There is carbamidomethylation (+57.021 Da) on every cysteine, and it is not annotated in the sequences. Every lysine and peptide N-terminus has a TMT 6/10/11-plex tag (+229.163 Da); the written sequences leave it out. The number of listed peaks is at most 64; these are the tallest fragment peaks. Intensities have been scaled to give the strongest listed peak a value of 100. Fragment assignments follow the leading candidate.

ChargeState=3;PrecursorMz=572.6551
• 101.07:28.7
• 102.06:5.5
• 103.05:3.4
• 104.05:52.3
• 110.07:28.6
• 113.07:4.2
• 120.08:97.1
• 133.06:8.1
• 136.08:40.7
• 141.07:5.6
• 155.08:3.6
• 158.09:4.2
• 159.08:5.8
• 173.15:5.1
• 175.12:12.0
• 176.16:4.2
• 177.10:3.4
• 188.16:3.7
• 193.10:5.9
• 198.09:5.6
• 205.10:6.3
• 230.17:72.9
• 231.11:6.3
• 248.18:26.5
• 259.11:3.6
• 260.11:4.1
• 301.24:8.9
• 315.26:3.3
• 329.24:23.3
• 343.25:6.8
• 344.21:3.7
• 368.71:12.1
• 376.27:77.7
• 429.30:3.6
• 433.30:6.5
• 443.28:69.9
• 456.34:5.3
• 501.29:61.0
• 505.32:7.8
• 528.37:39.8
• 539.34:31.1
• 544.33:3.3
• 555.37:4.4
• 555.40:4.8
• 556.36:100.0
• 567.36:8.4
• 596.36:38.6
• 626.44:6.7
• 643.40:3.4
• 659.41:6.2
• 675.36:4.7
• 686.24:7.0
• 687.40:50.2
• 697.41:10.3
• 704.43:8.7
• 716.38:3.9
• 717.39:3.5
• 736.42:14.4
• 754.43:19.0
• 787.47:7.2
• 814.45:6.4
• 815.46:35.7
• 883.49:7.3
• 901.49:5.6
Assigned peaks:
- 376.27: y1 +K
- 539.34: y2 +Y
- 596.36: y3 +G
- 697.41: y4 +T
- 754.43: y5 +G
- 901.49: y6 +F
- 329.24: b1 +V
- 443.28: b2 +N
- 556.36: b3 +I
- 687.40: b4 +M
- 815.46: b5 +Q
- 736.42: y5-H2O
- 368.71: y5-H2O²⁺
- 883.49: y6-H2O
- 301.24: a1
- 528.37: a3
- 659.41: a4
- 787.47: a5
- 141.07: internal GT-H2O
- 159.08: internal GT
- 177.10: internal FG-CO
- 205.10: internal FG
- 260.11: internal MQ
- 101.07: immonium Q
- 104.05: immonium M
- 120.08: immonium F
- 136.08: immonium Y
- 230.17: tag ion
Candidates: {"VNIMQFGTGYK": 0.99}
Modified residues: only the fixed ones
Calculated mass: 1714.9482 Da
Error: -2.8 ppm
Backbone bonds with an ion: 10 of 10
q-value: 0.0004
Protein: Protein mono-ADP-ribosyltransferase PARP4 (Parp4, E9PYK3)
Protein positions: 905-915
Protein's organism: Mus musculus
Order not fixed by the main ion series: none

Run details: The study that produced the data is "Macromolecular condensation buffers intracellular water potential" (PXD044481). The origin of the sample is Mus musculus. Sample details: material: primary lung fibroblasts; tmt channels: control, hypoosmotic, hyperosmotic, low temperature, high temperature (duplicates) mixed in one run. Protease for the digest: trypsin. The instrument was Q Exactive, and the fragmentation method was HCD.